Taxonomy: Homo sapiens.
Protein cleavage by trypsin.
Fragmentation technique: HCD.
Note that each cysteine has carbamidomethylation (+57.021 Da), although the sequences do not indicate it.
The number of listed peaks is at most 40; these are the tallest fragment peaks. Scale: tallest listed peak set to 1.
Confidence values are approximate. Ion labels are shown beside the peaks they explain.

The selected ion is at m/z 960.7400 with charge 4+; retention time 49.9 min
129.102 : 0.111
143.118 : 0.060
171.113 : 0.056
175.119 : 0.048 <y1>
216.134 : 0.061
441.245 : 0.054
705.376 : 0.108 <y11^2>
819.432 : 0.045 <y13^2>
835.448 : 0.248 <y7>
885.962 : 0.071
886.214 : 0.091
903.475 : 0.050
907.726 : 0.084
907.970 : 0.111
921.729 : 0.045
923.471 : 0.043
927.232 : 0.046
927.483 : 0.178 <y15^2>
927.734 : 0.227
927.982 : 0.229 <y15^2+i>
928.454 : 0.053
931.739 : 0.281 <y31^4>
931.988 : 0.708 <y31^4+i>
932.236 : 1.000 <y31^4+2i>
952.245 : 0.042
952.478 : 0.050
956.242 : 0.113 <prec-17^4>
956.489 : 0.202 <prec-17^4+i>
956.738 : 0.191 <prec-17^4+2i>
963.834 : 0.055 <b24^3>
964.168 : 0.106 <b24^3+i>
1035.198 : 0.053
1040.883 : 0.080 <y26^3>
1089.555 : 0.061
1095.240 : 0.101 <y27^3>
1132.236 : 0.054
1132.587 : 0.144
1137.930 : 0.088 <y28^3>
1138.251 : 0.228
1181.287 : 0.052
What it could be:
#1 DPSKQYGLKMKTSRAFFSEVERRFDAMPFTLR via the M+1 peak - 0.80
#2 DPSKQ[Deamidated]YGLKMKTSRAFFSEVERRFDAMPFTLR - 0.10
Either deamidation, or the instrument picked a heavier isotope.
Protein: Proliferation-associated protein 2G4 (PA2G4, Q9UQ80); Residues: 250-281; Taxon: Homo sapiens; Neutral mass: 3838.931 Da (M+1 peak)